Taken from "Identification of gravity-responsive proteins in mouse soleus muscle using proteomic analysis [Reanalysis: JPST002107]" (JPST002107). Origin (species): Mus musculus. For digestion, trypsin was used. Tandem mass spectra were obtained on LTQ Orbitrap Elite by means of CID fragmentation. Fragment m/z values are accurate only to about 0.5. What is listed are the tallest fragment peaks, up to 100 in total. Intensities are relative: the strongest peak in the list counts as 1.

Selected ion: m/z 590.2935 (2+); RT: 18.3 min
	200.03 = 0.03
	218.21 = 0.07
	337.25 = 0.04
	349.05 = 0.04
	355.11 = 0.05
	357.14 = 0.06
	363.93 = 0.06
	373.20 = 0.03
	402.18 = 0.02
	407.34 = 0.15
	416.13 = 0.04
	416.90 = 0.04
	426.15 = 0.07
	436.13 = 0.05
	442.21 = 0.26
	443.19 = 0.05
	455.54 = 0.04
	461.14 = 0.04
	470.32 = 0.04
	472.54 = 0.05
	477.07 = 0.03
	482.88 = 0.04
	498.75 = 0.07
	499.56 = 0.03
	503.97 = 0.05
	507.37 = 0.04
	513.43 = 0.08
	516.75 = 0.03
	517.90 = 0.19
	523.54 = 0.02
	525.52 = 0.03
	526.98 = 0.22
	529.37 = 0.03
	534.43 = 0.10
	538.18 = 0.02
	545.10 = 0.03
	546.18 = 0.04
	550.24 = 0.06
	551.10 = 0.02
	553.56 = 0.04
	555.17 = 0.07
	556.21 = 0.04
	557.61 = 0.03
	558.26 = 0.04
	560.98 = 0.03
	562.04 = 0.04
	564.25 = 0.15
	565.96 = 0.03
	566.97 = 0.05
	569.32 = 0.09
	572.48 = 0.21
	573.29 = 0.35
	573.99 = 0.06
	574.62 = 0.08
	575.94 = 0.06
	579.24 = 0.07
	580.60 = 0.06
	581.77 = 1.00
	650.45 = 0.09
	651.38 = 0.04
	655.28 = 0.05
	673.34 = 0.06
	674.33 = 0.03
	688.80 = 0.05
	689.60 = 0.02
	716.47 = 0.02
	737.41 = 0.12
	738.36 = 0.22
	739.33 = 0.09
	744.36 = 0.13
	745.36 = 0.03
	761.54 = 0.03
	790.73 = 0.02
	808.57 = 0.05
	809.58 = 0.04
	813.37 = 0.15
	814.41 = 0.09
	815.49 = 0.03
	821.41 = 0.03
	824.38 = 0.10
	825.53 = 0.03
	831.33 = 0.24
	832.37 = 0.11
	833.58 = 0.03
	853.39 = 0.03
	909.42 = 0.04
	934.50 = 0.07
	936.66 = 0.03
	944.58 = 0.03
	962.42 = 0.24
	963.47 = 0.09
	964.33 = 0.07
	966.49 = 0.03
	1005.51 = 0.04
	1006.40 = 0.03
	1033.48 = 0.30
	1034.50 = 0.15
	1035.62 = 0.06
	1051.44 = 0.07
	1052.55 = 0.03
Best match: [+57.0215]-RLDSGSASMAK
Probability correct: 0.80
Runners-up: none found
Annotation: 218.21 y2 | 436.13 y4 | 442.21 b3 | 443.19 b3 isotope | 569.32 b5-NH3 | 581.77 parent-H2O++ | 655.28 b6-H2O | 673.34 b6 | 674.33 b6 isotope | 738.36 y8 | 739.33 y8 isotope | 744.36 b7 | 745.36 b7 isotope | 813.37 b8-H2O | 831.33 b8 | 832.37 b8 isotope | 853.39 y9 | 962.42 b9 | 963.47 b9 isotope | 966.49 y10 | 1033.48 b10 | 1034.50 b10 isotope